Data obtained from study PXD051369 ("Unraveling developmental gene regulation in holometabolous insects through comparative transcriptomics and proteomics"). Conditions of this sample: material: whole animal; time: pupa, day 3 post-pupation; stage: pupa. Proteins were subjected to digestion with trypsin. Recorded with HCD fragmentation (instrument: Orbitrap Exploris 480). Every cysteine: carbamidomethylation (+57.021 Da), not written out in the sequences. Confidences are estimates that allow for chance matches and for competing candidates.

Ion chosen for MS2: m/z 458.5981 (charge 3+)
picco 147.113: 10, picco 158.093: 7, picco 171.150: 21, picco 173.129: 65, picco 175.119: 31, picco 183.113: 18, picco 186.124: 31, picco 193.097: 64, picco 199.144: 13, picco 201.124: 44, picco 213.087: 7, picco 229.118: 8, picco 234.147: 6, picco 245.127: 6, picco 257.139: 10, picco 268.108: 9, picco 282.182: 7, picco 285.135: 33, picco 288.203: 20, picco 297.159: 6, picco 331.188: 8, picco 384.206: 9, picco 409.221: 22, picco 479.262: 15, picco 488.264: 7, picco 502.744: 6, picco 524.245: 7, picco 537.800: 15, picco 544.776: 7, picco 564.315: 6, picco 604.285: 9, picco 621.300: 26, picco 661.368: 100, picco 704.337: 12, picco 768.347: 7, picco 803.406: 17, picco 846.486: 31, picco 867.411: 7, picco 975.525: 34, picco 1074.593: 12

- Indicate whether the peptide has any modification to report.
  No modifications to list.

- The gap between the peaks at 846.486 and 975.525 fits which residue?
  Spacing 129.039 -> glutamate (E), residue mass 129.043.

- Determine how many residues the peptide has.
  Residues: 12.

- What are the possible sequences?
  VTVVEGKPFELR (99%)

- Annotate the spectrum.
  175.12 y1, 288.20 y2, 564.32 y4, 661.37 y5, 331.19 y5++, 846.49 y7, 975.53 y8, 488.26 y8++, 1074.59 y9, 537.80 y9++, 201.12 b2, 158.09 y1-NH3, 479.26 y8-H2O++, 183.11 b2-H2O, 282.18 b3-H2O, 173.13 a2, 171.15 int. VV-CO, 186.12 int. GK, 199.14 int. VV, 229.12 int. VE, 245.13 int. PF

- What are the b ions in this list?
  b2.

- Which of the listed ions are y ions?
  y1, y2, y4, y5, y7, y8 and y9.

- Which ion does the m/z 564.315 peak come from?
  m/z 564.315: y4, the last 4 residues (FELR), charge 1+.

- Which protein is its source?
  Hemolin (692643, Q6R3M0), residues 130 to 141; it is shared, with other genes numbering 5.